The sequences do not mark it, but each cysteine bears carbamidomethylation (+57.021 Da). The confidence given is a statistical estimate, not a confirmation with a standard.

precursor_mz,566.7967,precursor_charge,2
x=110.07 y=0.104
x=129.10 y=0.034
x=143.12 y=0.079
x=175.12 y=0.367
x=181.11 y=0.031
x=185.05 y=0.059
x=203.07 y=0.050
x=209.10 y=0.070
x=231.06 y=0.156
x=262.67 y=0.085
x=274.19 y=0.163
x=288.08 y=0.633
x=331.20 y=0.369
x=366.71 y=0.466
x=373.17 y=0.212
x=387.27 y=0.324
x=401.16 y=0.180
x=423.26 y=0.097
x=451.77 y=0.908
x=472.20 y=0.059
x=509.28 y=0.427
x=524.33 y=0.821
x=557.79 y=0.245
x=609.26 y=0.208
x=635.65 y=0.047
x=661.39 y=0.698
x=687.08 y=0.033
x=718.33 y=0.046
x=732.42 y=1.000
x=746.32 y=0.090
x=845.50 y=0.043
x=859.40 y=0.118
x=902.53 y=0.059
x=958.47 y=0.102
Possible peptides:
- DDGIAHHLVR (confident, 99%)
Molecular formula: C48H77N17O15; Share of listed intensity explained: 96%; Termini: one end was not made by the enzyme
Interpreted peaks: {"110.07": "immonium H", "175.12": "y1", "181.11": "internal-AH-CO", "203.07": "a2", "209.10": "internal-AH", "231.06": "b2", "274.19": "y2", "288.08": "b3", "331.20": "y5²⁺", "366.71": "y6²⁺", "373.17": "a4", "387.27": "y3", "401.16": "b4", "423.26": "y7²⁺", "451.77": "y8²⁺", "472.20": "b5", "509.28": "y9²⁺", "524.33": "y4", "557.79": "precursor-H2O²⁺", "609.26": "b6", "661.39": "y5", "718.33": "a7", "732.42": "y6", "746.32": "b7", "845.50": "y7", "859.40": "b8", "902.53": "y8", "958.47": "b9"}

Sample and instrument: The sample was taken from Mycolicibacterium smegmatis. The sample: material: cells; genotype: ApeB-FLAG; treatment: anhydrotetracycline induction; dose: 10 ng/mL anhydrotetracycline; time: exponential phase (6 h); medium: Middlebrook 7H9 with 0.2% glycerol and 0.05% Tween 80; extract: anti-FLAG immunoprecipitation eluate. Proteins were proteolysed with trypsin. Fragmentation by HCD; spectra measured on Orbitrap Fusion Lumos.